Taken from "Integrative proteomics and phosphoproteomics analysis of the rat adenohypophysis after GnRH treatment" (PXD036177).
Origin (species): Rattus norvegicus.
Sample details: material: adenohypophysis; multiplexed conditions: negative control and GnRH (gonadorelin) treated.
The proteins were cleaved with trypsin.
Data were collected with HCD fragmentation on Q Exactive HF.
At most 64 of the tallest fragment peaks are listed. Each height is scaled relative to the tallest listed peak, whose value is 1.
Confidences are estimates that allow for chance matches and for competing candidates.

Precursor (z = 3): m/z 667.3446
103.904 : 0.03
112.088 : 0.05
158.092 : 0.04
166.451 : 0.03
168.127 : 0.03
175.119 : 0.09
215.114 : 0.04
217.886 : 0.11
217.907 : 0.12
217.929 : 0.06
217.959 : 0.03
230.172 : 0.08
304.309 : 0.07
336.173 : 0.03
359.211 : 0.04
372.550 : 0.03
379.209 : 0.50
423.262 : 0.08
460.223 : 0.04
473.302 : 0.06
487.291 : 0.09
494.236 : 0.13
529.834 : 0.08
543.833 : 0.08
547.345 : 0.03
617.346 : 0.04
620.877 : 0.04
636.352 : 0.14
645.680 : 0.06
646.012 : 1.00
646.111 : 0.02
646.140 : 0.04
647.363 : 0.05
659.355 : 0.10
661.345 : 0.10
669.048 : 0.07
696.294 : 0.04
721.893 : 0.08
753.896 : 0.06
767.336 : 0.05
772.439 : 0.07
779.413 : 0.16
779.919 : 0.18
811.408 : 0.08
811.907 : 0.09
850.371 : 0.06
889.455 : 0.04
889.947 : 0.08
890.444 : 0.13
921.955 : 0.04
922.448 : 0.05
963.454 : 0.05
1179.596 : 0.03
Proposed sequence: (tmt)-EK(tmt)EQLM(ox)ASDDFGR (99%)
Molecular formula: C79[13C]8H140N20[15N]2O29S
Calculated monoisotopic mass: 1999.0086 Da
Explained intensity: 58%
Observed mass: 1999.012 Da
Order taken from the database: K2-E3, S8-D9, F11-G12
Peak labels:
y1+ 175.119
y3+ 379.209
y4+ 494.236
y6+ 696.294
y7+ 767.336
b1+ 359.211
b3++ 423.262
b4++ 487.291
b5++ 543.833
b6++ 617.346
b9++ 753.896
b10++ 811.408
y1-NH3+ 158.092
y2-NH3+ 215.114
y8-CH4SO+ 850.371
y9-CH4SO+ 963.454
p-CH4SO+++ 646.012
p-H2O+++ 661.345
internal QLM(ox)A 460.223
R-NH3 immonium 112.088
whole tag 230.172
b10++ iso1 811.907